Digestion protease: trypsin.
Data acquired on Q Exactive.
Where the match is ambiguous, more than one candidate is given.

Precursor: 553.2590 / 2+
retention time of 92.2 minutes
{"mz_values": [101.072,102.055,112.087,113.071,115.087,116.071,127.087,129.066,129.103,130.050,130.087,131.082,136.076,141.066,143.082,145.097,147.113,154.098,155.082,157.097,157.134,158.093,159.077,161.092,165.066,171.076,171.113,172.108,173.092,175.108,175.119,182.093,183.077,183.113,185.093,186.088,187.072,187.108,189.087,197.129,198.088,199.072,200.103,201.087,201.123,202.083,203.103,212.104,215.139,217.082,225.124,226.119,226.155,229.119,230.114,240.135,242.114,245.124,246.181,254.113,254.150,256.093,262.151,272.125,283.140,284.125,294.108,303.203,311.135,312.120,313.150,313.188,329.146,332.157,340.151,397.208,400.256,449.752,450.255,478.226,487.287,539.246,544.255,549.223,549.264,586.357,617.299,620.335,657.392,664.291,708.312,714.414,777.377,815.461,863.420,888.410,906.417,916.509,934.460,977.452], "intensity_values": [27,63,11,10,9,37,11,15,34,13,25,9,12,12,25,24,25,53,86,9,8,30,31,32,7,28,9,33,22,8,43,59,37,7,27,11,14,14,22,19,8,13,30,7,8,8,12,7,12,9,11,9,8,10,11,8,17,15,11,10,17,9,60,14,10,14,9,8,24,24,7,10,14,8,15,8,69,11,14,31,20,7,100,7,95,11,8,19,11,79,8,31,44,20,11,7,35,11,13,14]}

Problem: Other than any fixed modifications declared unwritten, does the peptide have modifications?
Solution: Modifications to report: none.

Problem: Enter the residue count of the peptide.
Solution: The peptide has 10 residues.

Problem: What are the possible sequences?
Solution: QAELDASESR
Est. probability: 0.99

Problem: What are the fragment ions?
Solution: 544.26: precursor-H2O++, 549.26: y5, 664.29: y6, 102.06: imm. E, 262.15: y2, 182.09: b2-H2O, 777.38: y7, 175.12: y1, 183.08: b2-NH3, 906.42: y8, 172.11: a2, 478.23: y4, 158.09: y1-NH3, 200.10: b2, 101.07: a1, 312.12: b3-NH3, 311.14: b3-H2O, 245.12: y2-NH3, 977.45: y9, 329.15: b3, 112.09: imm. R-NH3, 539.25: b5-H2O, 888.41: y8-H2O
Likely interfering peptide: TSTTGAVSPGVK (2+, m/z 552.80): 147.11: y1, 189.09: b2, 246.18: y2, 303.20: y3, 400.26: y4, 487.29: y5, 586.36: y6, 657.39: y7, 714.41: y8, 815.46: y9, 916.51: y10